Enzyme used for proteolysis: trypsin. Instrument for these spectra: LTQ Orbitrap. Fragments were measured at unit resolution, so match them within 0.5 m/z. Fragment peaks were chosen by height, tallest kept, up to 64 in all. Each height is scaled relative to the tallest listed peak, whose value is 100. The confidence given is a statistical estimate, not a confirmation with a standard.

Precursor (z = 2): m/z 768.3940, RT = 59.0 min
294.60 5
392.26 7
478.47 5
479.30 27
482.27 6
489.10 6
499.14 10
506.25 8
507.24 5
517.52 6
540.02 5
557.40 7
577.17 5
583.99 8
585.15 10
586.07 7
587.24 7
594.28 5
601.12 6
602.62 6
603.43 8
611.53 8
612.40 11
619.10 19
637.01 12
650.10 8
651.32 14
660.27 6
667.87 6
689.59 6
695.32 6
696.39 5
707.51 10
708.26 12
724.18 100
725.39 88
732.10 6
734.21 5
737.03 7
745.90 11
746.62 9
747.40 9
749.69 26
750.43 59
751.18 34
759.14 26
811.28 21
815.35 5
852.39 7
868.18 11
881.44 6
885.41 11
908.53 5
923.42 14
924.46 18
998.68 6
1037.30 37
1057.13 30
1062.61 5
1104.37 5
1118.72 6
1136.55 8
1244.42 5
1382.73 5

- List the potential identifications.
  GDINVLLC(cam)GDPGTAK(+6) (near certain, 99%)

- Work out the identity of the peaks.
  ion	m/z
y5	479.30
y7	651.32
y8	811.28
y9	924.46
y10	1037.30
b5	499.14
b6	612.40
b8	885.41
y6-17	577.17
b5-17	482.27
b7-18	707.51
b7-17	708.26
prec-18^2	759.14

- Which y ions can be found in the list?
  y5, y7, y8, y9 and y10.

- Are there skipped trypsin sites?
  There are none.

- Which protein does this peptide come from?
  DNA replication licensing factor MCM2 (Mcm2, P97310), residues 515 to 529.